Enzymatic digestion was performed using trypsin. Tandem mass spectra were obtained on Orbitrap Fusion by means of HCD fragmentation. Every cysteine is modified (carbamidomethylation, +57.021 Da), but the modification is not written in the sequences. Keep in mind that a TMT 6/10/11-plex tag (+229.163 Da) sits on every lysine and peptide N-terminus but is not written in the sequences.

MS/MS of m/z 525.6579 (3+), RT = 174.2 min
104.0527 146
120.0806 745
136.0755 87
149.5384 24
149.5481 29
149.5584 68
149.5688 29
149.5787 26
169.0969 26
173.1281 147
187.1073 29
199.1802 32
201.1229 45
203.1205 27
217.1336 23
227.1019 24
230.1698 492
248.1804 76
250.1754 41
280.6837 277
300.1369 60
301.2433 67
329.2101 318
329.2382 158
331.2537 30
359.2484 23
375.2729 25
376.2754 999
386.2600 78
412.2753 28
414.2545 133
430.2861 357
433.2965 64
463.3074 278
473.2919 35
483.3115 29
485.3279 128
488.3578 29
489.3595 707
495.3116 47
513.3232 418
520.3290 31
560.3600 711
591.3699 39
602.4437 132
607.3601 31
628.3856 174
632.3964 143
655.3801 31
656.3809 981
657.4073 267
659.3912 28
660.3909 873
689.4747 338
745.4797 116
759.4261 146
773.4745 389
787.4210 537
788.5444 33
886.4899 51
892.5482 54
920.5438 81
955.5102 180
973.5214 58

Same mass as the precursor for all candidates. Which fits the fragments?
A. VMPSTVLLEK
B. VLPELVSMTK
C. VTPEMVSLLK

Final answer: C, VTPEMVSLLK. Per candidate, the matched b and y ions number 2 for A, 2 for B and 11 for C.

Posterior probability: 99%
Marked peaks: 376.28 (y1), 656.38 (b4), 489.36 (y2), 787.42 (b5), 230.17 (intact tag), 430.29 (b2), 689.47 (y4), 955.51 (b7-H2O), 628.39 (a4), 329.24 (b1), 173.13 (internal-SL-CO), 759.43 (a5), 104.05 (imm(M)), 602.44 (y3), 386.26 (y5-NH3 2+), 301.24 (a1), 973.52 (b7), 886.49 (b6), 201.12 (internal-SL), 788.54 (y5), 187.11 (internal-VS), 412.28 (b2-H2O), 169.10 (internal-VS-H2O), 227.10 (internal-PE), 359.25 (y1-NH3)